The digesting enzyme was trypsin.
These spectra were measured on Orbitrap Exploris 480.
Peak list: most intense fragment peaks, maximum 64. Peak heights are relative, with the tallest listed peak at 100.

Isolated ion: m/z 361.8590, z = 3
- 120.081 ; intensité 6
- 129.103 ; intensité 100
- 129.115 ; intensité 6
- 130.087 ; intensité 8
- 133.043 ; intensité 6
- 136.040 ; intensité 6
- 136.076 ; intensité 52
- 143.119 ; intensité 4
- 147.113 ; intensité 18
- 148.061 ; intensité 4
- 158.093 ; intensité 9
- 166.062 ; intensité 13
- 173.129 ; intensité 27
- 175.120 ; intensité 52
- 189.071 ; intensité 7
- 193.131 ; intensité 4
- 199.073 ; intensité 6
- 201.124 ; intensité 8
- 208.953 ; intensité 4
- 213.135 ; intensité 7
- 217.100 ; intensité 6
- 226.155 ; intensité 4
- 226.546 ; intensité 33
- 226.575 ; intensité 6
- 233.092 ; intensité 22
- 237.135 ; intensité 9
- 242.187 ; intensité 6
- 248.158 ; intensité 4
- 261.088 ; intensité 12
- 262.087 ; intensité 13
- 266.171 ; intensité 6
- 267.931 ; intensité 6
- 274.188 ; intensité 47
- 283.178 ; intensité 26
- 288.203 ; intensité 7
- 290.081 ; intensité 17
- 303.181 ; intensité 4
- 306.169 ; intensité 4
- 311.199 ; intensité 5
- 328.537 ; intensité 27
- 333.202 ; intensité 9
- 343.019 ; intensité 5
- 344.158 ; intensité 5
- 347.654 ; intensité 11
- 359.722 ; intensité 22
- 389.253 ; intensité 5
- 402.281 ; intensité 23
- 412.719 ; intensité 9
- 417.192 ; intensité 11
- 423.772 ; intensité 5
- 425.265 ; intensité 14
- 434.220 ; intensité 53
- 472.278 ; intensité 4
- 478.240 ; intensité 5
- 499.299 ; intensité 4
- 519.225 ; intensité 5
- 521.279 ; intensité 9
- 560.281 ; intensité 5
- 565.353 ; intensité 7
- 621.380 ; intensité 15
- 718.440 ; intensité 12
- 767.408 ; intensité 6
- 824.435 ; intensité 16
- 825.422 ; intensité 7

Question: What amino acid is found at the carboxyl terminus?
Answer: Residue: arginine (R).

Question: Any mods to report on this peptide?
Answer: None.

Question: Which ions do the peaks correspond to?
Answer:
  175.120 y1
  274.188 y2
  402.281 y3
  565.353 y4
  283.178 y4++
  767.408 y6
  824.435 y7
  412.719 y7++
  478.240 y8++
  519.225 b5
  158.093 y1-NH3
  193.131 y3-NH3++
  129.115 imm(R)
  136.076 imm(Y)

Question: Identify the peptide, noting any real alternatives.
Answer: KMGSDYKVR, probability 99%